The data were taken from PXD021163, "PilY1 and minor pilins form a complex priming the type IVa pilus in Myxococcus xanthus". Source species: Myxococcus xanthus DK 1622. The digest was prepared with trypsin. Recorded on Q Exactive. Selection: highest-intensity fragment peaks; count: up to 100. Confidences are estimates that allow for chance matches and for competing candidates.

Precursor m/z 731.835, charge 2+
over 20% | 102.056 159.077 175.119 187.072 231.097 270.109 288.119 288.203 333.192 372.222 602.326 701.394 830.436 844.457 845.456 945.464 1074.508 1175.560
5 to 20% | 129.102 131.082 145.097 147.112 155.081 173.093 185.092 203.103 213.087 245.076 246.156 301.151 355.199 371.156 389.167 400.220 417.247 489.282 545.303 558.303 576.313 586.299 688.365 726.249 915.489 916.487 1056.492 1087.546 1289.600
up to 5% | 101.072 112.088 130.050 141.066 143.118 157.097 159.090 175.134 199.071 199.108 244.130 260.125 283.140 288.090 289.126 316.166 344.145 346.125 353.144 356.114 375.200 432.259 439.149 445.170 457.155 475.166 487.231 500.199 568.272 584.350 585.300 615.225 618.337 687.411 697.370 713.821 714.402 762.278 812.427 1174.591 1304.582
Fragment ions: 175.119 (y1 +R), 288.203 (y2 +L), 417.247 (y3 +E), 545.303 (y4 +Q), 602.326 (y5 +G), 701.394 (y6 +V), 830.436 (y7 +E), 945.464 (y8 +D), 1074.508 (y9 +E), 1175.560 (y10 +T), 159.077 (b2 +TG), 288.119 (b3 +E), 389.167 (b4 +T), 762.278 (b7 +EDE), 400.220 (y3-NH3), 585.300 (y5-NH3), 812.427 (y7-H2O), 1056.492 (y9-H2O), 141.066 (b2-H2O), 270.109 (b3-H2O), 371.156 (b4-H2O), 500.199 (b5-H2O), 615.225 (b6-H2O), 131.082 (a2), 260.125 (a3), 129.102 (internal VG-CO), 157.097 (internal VG), 187.072 (internal GE), 203.103 (internal ET-CO), 213.087 (internal ET-H2O), 231.097 (internal ET), 245.076 (internal ED), 344.145 (internal DEV), 346.125 (internal TED), 475.166 (internal ETED), 101.072 (Imm-Q), 102.056 (Imm-E), 112.088 (Imm-R-NH3)
ID: TGETEDEVGQELR
Probability correct: 0.99
Lower-ranked matches: n/a
Mods: none
Formula: C58H95N17O27
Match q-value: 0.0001
From protein: OmpA domain protein (MXAN_4799, Q1D313)
Taxon: Myxococcus xanthus
Precursor neutral mass: 1461.655 Da
Residues the ladder does not order: T1-G2